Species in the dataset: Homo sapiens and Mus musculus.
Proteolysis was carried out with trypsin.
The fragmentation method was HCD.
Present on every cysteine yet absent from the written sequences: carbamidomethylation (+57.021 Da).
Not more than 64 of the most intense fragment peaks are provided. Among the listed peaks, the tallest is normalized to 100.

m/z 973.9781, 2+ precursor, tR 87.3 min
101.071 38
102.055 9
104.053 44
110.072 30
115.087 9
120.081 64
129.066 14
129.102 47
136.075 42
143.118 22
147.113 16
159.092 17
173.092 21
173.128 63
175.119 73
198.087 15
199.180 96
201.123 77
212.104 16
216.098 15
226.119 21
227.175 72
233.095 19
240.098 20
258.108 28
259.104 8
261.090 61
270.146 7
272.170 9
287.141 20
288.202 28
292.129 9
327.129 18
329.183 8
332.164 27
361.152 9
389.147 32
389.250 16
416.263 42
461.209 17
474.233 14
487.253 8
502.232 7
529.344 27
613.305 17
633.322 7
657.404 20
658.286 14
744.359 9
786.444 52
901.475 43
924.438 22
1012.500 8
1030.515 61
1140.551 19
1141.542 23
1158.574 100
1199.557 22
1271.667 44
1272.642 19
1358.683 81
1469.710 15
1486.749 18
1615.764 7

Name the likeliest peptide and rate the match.
#1 SLMEQSIQEDEQLQLR: 0.99

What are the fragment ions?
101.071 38 imm(Q)
102.055 9 imm(E)
104.053 44 imm(M)
110.072 30 ?
115.087 9 ?
120.081 64 ?
129.066 14 ?
129.102 47 ?
136.075 42 ?
143.118 22 ?
147.113 16 ?
159.092 17 ?
173.092 21 ?
173.128 63 a2
175.119 73 y1
198.087 15 internal-QS-H2O
199.180 96 ?
201.123 77 b2
212.104 16 ?
216.098 15 internal-QS
226.119 21 ?
227.175 72 ?
233.095 19 internal-ME-CO
240.098 20 internal-EQ-H2O
258.108 28 internal-EQ
259.104 8 ?
261.090 61 internal-ME
270.146 7 ?
272.170 9 ?
287.141 20 ?
288.202 28 y2
292.129 9 ?
327.129 18 ?
329.183 8 internal-QSI
332.164 27 b3
361.152 9 ?
389.147 32 internal-MEQ
389.250 16 ?
416.263 42 y3
461.209 17 b4
474.233 14 ?
487.253 8 ?
502.232 7 internal-LMEQ
529.344 27 y4
613.305 17 ?
633.322 7 ?
657.404 20 y5
658.286 14 b6-H2O
744.359 9 ?
786.444 52 y6
901.475 43 y7
924.438 22 ?
1012.500 8 y8-H2O
1030.515 61 y8
1140.551 19 y9-H2O
1141.542 23 y9-NH3
1158.574 100 y9
1199.557 22 ?
1271.667 44 y10
1272.642 19 ?
1358.683 81 y11
1469.710 15 y12-NH3
1486.749 18 y12
1615.764 7 ?

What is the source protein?
Fermitin family homolog 1 (Fermt1, P59113, Mus musculus), residues 256 to 271.

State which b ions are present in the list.
b2, b3 and b4.

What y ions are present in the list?
y1, y2, y3, y4, y5, y6, y7, y8, y9, y10, y11 and y12.